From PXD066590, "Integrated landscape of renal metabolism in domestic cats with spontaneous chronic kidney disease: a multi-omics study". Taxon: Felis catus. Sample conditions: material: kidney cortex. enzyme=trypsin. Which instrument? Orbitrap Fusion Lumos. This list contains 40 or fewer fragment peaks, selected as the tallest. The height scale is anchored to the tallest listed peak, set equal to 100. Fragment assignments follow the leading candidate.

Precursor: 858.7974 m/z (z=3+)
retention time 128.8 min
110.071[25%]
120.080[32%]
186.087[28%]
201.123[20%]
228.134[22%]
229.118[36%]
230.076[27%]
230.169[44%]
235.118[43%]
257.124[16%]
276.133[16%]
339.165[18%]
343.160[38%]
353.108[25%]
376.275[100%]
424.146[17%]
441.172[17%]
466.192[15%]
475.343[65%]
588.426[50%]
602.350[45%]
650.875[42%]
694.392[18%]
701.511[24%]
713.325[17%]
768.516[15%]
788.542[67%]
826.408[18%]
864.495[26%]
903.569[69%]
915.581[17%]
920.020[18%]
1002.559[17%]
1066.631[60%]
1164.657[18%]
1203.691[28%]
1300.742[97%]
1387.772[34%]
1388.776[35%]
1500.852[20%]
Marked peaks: 376.275: y1, 475.343: y2, 588.426: y3, 701.511: y4, 788.542: y5, 903.569: y6, 1066.631: y7, 1203.691: y8, 602.350: y8^2, 1300.742: y9, 650.875: y9^2, 1387.772: y10, 694.392: y10^2, 1500.852: y11, 864.495: y14^2, 229.118: b2, 343.160: b3, 920.020: y15-17^2, 201.123: a2, 186.087: internal NA, 228.134: internal GAV, 230.076: internal DN, 235.118: internal PH, 257.124: internal QGA, 276.133: internal FQ, 713.325: internal PHYDSL, 110.071: H immonium, 120.080: F immonium, 230.169: cleaved tag, 1388.776: y10 isotope
Candidates:
- LDNASAFQGAVISPHYDSLLVK[TMT6plex] (prob. 0.99)
Modifications: a TMT 6/10/11-plex tag on K22; Precursor mass error: +0.4 ppm; Share of listed intensity explained: 87%; Backbone bonds with an ion: 14 of 21; Protein match: pyruvate carboxylase (PC, A0ABI8ASF2); Residues: 472-493; Protein's organism: Felis catus; Precursor neutral mass: 2573.370 Da